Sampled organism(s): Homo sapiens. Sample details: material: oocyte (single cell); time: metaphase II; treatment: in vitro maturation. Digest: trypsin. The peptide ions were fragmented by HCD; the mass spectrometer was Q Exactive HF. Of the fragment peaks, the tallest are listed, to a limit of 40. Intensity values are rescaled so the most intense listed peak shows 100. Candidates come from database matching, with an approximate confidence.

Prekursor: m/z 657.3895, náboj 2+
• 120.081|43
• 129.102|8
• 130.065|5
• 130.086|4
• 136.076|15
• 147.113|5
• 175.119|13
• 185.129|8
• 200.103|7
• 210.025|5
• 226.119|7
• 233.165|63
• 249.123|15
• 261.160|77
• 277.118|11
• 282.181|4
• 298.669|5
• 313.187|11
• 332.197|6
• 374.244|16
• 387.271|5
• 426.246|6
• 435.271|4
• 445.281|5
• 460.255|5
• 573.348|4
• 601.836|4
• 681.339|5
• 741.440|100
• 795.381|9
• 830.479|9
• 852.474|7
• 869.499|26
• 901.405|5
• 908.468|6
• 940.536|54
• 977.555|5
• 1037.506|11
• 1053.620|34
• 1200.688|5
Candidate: IFIAQPAWVLR
ID confidence: 99%
Modified residues: none
Calculated mass: 1312.7656 Da
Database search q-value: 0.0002
Protein match: DnaJ homolog subfamily C member 13 (DNAJC13, O75165)
Position in protein: 1987-1997
Neutral mass: 1312.764 Da
Stretches of unproven order: Q5-W8, V9-L10
Peak annotations:
• 120.081|43 = immonium F
• 129.102|8 = n/a
• 130.065|5 = n/a
• 130.086|4 = n/a
• 136.076|15 = n/a
• 147.113|5 = n/a
• 175.119|13 = y1
• 185.129|8 = int IA
• 200.103|7 = int AQ
• 210.025|5 = n/a
• 226.119|7 = int QP
• 233.165|63 = a2
• 249.123|15 = n/a
• 261.160|77 = b2
• 277.118|11 = n/a
• 282.181|4 = n/a
• 298.669|5 = n/a
• 313.187|11 = int IAQ
• 332.197|6 = int FIA
• 374.244|16 = b3
• 387.271|5 = y3
• 426.246|6 = n/a
• 435.271|4 = n/a
• 445.281|5 = b4
• 460.255|5 = int FIAQ
• 573.348|4 = n/a
• 601.836|4 = n/a
• 681.339|5 = n/a
• 741.440|100 = n/a
• 795.381|9 = n/a
• 830.479|9 = n/a
• 852.474|7 = y7-17
• 869.499|26 = y7
• 901.405|5 = n/a
• 908.468|6 = n/a
• 940.536|54 = y8
• 977.555|5 = n/a
• 1037.506|11 = n/a
• 1053.620|34 = y9
• 1200.688|5 = y10
Looks chimeric with: FEELNMDLFR (2+), giving b2 277.12; y3 435.27; y5 681.34; y6 795.38; y7 908.47; y8 1037.51